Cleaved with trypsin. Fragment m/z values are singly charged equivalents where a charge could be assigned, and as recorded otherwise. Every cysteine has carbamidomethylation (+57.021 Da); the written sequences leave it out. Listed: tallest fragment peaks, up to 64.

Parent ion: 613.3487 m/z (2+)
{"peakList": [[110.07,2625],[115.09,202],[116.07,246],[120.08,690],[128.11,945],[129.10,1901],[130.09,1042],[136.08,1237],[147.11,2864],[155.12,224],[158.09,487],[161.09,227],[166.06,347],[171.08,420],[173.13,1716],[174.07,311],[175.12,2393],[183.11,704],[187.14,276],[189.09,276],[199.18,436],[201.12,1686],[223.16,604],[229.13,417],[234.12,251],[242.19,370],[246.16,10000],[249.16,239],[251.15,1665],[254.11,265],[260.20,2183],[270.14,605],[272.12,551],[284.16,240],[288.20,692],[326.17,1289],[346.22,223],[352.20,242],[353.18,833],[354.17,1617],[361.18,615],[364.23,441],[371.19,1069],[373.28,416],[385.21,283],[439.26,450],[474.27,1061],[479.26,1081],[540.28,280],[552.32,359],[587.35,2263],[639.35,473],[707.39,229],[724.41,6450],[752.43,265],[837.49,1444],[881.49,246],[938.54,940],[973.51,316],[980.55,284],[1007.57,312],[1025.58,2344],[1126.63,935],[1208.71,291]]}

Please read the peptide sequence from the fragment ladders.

The precursor is at m/z 613.3487, its charge is 2+, and its neutral mass is 1224.683 Da.

The y series is read from the C-terminus and starts from water plus a proton (19.018):
y1 175.12: +156.10 = R
y2 246.16: +71.04 = A
y3 361.18: +115.02 = D
y4 474.27: +113.09 = L/I
y5 587.35: +113.08 = L/I
y6 724.41: +137.06 = H
y7 837.49: +113.08 = L/I
y8 938.54: +101.05 = T
y9 1025.58: +87.04 = S
y10 1126.63: +101.05 = T
Step from the last y ion to MH+: 99.06 = V

b series, N-terminal residue first, counted from a proton (1.007):
b2 201.12: +200.11 = perhaps L/I + S, or T + V (order unknown)
b 639.35: +438.23 = an unread stretch
b 752.43: +113.08 = L/I
b 980.55: +228.12 = perhaps D + L/I, or E + V (order unknown)
(MH+ - H2O) less the final b ion: 227.13 = perhaps A + R, or L/I + N, or Q + V (order unknown)

This spectrum was matched to VTSTIHLIDAR, which has a computed mass of 1224.683 Da. The masses do not tell L from I, so that choice is not read from the ladders.

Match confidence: high
Fragment ions: 246.16 y2, 724.41 y6, 110.07 H immonium, 175.12 y1, 1025.58 y9, 587.35 y5, 173.13 a2, 201.12 b2, 251.15 int(IH), 837.49 y7, 479.26 int(HLID), 371.19 b4-H2O, 474.27 y4, 938.54 y8, 1126.63 y10, 183.11 b2-H2O, 361.18 y3, 270.14 b3-H2O, 223.16 int(IH-CO), 158.09 y1-NH3, 639.35 b6, 364.23 int(IHL), 171.08 int(TS-H2O), 229.13 y2-NH3, 1007.57 y9-H2O, 980.55 b9, 189.09 int(TS), 752.43 b7, 352.20 int(TIH), 707.39 y6-NH3, 161.09 int(TS-CO)